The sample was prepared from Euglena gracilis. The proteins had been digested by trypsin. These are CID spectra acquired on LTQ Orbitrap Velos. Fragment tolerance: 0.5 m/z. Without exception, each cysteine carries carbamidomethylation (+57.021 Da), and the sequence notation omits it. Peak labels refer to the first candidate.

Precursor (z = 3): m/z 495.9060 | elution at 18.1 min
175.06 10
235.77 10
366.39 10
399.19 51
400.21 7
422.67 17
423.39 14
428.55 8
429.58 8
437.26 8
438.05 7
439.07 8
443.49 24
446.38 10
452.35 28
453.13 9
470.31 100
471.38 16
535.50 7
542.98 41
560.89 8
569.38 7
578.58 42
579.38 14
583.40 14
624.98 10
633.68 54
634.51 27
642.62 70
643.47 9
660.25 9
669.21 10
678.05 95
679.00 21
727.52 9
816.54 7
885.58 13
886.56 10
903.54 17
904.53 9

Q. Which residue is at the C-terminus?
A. It is arginine (R).

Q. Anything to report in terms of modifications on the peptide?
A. None to report.

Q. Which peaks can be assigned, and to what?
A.
399.19 → y3 +SHR
470.31 → y4 +A
235.77 → y4++
583.40 → y5 +I
727.52 → y7 +GS
542.98 → y10++ +HGY
578.58 → y11++ +A
642.62 → y12++ +Q
428.55 → y12+++
678.05 → y13++ +A
816.54 → b8
903.54 → b9 +S
569.38 → y11-H2O++
443.49 → b9-H2O++
535.50 → b11-H2O++
175.06 → y1 or a2
400.21 → y3 isotope
471.38 → y4 isotope
904.53 → b9 isotope

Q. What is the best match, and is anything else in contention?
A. MAQAHGYGSIASHR, probability 99%